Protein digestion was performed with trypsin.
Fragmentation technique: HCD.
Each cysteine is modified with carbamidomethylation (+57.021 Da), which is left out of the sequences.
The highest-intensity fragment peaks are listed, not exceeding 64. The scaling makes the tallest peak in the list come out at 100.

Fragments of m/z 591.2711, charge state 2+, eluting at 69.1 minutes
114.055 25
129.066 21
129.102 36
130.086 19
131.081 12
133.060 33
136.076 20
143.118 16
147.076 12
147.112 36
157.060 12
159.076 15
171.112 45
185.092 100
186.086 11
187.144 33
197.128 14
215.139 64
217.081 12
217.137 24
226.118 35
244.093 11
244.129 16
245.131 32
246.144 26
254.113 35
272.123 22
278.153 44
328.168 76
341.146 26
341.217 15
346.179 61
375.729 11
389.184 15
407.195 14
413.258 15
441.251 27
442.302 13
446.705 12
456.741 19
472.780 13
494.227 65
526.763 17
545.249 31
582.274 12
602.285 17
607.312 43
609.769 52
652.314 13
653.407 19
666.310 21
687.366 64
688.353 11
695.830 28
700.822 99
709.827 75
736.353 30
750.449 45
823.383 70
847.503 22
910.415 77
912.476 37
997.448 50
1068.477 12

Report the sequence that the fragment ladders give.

The neutral mass calculated from the precursor m/z 591.2711 and charge 2+ is 1180.528 Da.

The y-ion series, read from the C-terminus, with a start of 19.018 (water plus a proton):
y1 147.112: +128.094 = K
y2 278.153: +131.041 = M
y3 407.195: +129.042 = E
y4 494.227: +87.032 = S
y5 607.312: +113.085 = L/I
y6 736.353: +129.041 = E
y7 823.383: +87.030 = S
y8 910.415: +87.032 = S
y9 997.448: +87.033 = S
y10 1068.477: +71.029 = A
From the last y ion to the whole peptide (MH+): 113.06 = A with the terminal +42.01

Series: b; read from: N-terminus; start: a proton (1.007):
b1 114.055: +113.048 = A with the terminal +42.01
b2 185.092: +71.037 = A
b3 272.123: +87.031 = S

The peptide assignment is [+42.0106]-AASSSEISEMK, for which the calculated mass is 1180.528 Da. The mass differences alone cannot distinguish L from I.

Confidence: 0.99
Labelled peaks:
| m/z | ion |
|---|---|
| 147.11 | y1 |
| 278.15 | y2 |
| 407.20 | y3 |
| 494.23 | y4 |
| 607.31 | y5 |
| 736.35 | y6 |
| 823.38 | y7 |
| 910.42 | y8 |
| 997.45 | y9 |
| 1068.48 | y10 |
| 114.06 | b1 |
| 185.09 | b2 |
| 272.12 | b3 |
| 129.10 | y1-H2O |
| 130.09 | y1-NH3 |
| 389.18 | y3-H2O |
| 446.71 | y8-H2O(2+) |
| 254.11 | b3-H2O |
| 341.15 | b4-H2O |
| 244.13 | a3 |